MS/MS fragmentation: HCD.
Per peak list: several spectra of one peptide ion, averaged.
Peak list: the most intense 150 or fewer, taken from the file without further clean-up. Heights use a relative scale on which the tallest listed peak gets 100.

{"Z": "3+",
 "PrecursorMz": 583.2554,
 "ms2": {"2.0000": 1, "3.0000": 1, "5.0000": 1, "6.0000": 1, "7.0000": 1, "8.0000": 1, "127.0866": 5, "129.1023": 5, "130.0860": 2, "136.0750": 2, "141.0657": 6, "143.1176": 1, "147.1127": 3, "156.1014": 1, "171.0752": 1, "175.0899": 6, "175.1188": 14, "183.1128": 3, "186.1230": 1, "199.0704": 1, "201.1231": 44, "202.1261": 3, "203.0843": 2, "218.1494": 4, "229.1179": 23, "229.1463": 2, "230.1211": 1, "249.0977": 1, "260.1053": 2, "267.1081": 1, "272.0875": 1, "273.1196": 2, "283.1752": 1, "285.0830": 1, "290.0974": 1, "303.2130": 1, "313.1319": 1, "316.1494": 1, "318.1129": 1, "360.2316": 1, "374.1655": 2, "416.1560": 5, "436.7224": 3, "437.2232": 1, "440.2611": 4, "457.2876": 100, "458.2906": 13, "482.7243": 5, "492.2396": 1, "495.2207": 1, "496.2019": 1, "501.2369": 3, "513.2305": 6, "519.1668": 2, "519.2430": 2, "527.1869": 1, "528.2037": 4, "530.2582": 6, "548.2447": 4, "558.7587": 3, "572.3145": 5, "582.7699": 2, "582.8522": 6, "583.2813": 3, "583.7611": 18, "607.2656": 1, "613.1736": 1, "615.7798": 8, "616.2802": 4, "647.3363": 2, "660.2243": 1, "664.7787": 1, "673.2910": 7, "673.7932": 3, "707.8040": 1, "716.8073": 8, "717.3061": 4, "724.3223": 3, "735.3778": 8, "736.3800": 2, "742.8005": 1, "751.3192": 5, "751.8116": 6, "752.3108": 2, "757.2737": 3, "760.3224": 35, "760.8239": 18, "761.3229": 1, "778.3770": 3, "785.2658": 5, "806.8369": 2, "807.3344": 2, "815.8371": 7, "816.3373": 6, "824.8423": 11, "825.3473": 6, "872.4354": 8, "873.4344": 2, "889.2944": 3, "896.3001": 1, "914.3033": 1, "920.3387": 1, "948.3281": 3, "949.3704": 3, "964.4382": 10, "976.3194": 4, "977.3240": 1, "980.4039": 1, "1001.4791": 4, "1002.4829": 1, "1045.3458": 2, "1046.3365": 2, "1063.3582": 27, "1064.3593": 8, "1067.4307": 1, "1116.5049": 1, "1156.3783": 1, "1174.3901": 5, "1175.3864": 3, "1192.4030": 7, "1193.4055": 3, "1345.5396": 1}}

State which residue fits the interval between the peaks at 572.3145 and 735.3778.
The residue mass of tyrosine (Y) is 163.0633, which matches the gap of 163.0633.

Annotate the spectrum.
[(175.12, "y1 +R"), (303.21, "y2 +K"), (360.23, "y3 +G"), (457.29, "y4 +P"), (229.15, "y4++"), (572.31, "y5 +D"), (735.38, "y6 +Y"), (872.44, "y7 +H"), (436.72, "y7++"), (1001.48, "y8 +E"), (1116.50, "y9 +D"), (558.76, "y9++"), (615.78, "y10++ +N"), (673.29, "y11++ +D"), (716.81, "y12++ +S"), (760.32, "y13++ +S"), (824.84, "y14++ +E"), (229.12, "b2 +VE"), (316.15, "b3 +S"), (440.26, "y4-NH3"), (492.24, "y8-H2O++"), (607.27, "y10-NH3++"), (664.78, "y11-NH3++"), (707.80, "y12-H2O++"), (751.32, "y13-H2O++"), (751.81, "y13-NH3++"), (815.84, "y14-H2O++"), (201.12, "a2"), (186.12, "internal GK"), (249.10, "internal EH-H2O"), (267.11, "internal EH"), (272.09, "internal SSD-H2O"), (283.18, "internal PGK"), (290.10, "internal SSD"), (416.16, "internal HYD"), (136.08, "Imm-Y"), (202.13, "a2 iso1"), (230.12, "b2 iso1"), (437.22, "y7++ iso1"), (458.29, "y4 iso1"), (616.28, "y10++ iso1"), (673.79, "y11++ iso1"), (717.31, "y12++ iso1"), (736.38, "y6 iso1"), (752.31, "y13-NH3++ iso1"), (760.82, "y13++ iso1"), (761.32, "y13++ iso2"), (816.34, "y14-H2O++ iso1"), (825.35, "y14++ iso1"), (873.43, "y7 iso1"), (1002.48, "y8 iso1")]

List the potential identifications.
VESSDNDEHYDPGKR
Match confidence: 0.99
Alternatives: none close

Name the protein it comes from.
Protease 7 (ompT, P09169), residues 224 to 238.